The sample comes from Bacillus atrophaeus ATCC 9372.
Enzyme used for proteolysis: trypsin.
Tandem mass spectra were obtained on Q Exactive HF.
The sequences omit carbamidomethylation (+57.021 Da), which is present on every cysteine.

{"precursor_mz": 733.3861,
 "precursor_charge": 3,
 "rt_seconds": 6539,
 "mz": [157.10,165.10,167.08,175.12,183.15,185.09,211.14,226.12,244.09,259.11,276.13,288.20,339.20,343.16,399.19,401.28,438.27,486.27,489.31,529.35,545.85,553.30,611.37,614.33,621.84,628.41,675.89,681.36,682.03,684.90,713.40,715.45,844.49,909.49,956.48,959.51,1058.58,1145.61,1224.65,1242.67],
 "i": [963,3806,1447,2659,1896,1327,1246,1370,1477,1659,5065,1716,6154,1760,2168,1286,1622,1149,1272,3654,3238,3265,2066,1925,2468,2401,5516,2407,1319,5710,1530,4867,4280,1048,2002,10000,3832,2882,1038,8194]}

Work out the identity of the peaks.
- y_1 +R, 175.12
- y_2 +L, 288.20
- y_3 +I, 401.28
- y_4 +Q, 529.35
- y_5 +V, 628.41
- y_6 +S, 715.45
- y_7 +E, 844.49
- y_8 +D, 959.51
- y_9 +V, 1058.58
- y_10 +S, 1145.61
- y_11 +P, 1242.67
- y_11^2+, 621.84
- b_2 +FQ, 276.13
- b_4 +PI, 486.27
- b_5 +Q, 614.33
- b_6 +V, 713.40
- b_8 +DQ, 956.48
- y_11-H2O, 1224.65
- b_2-NH3, 259.11
- PS-CO internal, 157.10
- PS-H2O internal, 167.08
- PI-CO internal, 183.15
- PS internal, 185.09
- PI internal, 211.14
- QP internal, 226.12
- DQ internal, 244.09
- QPI internal, 339.20
- QVD internal, 343.16
- PSVD internal, 399.19
- PIQV internal, 438.27
- PIQVD internal, 553.30
- PIQVDQ internal, 681.36

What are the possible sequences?
FQPIQVDQPSVDESVQILR (0.99)

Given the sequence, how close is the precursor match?
With a calculated m/z of 733.3866, the error comes to -0.6 ppm.